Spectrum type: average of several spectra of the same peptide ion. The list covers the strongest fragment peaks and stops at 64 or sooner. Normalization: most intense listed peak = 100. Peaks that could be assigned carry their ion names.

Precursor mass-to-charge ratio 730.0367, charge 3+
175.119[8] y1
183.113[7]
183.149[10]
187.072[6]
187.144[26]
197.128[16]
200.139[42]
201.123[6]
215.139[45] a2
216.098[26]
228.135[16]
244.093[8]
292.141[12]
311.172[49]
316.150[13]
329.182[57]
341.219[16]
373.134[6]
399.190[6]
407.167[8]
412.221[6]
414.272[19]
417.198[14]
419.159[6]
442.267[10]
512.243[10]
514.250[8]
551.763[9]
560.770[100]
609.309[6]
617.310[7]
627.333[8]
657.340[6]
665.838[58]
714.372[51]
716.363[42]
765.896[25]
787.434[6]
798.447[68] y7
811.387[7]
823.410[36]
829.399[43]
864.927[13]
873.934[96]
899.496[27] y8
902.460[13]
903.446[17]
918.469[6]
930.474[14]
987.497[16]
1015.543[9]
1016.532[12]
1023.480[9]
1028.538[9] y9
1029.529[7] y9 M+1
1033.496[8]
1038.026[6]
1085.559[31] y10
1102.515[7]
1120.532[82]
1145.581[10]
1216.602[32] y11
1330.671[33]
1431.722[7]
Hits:
#1 LEF[Deamidated]PGGKIEMGETPEQAVVR (very likely)
PTMs: deamidation on F3
Molecular formula: C96H154N24O32S
Theoretical neutral mass: 2187.0882 Da
From protein: 8-oxo-dGTP diphosphatase (mutT, P08337)
Location: 33-52
Stretches of unproven order: L1-E9, P14-V19

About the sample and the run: Derived from Escherichia coli. Precursors were fragmented using HCD.